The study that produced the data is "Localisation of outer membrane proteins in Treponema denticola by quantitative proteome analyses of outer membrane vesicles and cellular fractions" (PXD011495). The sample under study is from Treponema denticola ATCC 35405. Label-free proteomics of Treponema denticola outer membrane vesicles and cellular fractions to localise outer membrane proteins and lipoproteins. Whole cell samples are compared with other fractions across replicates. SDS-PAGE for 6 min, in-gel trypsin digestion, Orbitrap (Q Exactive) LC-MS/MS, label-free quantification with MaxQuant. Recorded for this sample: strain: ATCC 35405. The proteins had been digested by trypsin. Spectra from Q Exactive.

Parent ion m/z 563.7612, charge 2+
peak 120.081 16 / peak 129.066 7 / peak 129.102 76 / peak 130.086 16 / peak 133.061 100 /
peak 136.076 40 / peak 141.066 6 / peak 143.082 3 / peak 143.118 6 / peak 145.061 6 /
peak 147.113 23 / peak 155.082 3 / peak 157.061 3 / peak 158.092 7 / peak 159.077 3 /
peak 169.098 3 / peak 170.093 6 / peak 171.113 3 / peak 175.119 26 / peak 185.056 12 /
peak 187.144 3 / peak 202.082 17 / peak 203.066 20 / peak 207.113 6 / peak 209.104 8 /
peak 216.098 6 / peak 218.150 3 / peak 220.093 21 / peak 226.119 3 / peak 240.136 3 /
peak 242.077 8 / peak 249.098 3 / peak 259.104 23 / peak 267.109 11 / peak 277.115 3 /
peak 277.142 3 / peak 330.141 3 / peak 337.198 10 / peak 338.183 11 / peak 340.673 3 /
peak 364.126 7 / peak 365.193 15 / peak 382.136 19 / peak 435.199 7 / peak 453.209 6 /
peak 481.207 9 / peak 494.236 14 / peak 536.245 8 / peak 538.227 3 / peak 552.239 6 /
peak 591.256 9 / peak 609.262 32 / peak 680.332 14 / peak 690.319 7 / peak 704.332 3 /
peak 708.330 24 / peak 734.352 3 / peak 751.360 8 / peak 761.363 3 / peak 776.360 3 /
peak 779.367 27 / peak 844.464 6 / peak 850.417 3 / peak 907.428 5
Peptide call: AGVHEDVAAGSN
Assignment confidence: 99%
Alternative assignments: none close
PTMs: none | Monoisotopic mass: 1125.5051 Da | Matched intensity: 55% | Bonds covered: 9 of 11 | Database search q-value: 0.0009 | Specificity: one end was not made by the enzyme | Order not fixed by the main ion series: A1-G2, V3-H4
Explained peaks: 133.061 y1, 220.093 y2, 277.115 y3, 129.066 b2, 365.193 b4, 494.236 b5, 609.262 b6, 708.330 b7, 779.367 b8, 907.428 b10, 202.082 y2-H2O, 203.066 y2-NH3, 259.104 y3-H2O, 330.141 y4-H2O, 591.256 b6-H2O, 690.319 b7-H2O, 761.363 b8-H2O, 337.198 a4, 680.332 a7, 143.082 internal AA, 143.118 internal VA-CO, 145.061 internal GS, 171.113 internal VA, 216.098 internal AGS, 249.098 internal HE-H2O, 267.109 internal HE, 364.126 internal HED-H2O, 382.136 internal HED, 481.207 internal VHED